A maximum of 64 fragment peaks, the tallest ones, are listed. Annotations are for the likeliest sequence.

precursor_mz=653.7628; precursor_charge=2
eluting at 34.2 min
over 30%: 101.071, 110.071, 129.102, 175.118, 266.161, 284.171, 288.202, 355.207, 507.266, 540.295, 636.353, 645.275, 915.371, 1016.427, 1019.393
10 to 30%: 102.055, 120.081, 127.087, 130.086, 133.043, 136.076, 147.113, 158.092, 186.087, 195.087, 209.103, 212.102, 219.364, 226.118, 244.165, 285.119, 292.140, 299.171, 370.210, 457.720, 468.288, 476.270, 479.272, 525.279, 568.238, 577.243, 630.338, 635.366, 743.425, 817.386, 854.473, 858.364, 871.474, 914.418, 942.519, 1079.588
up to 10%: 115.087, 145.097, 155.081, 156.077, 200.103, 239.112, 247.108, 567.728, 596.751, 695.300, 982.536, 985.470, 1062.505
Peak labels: no ion series assigned
Interpretation: unknown

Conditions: The sample derives from Homo sapiens. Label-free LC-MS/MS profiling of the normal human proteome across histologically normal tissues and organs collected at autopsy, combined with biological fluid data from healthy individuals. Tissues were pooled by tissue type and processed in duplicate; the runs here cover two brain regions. The sample: material: frontal cortex; clinical group: normal. Enzymatic digestion was performed using trypsin. Fragment spectra were generated by HCD and measured on Q Exactive HF.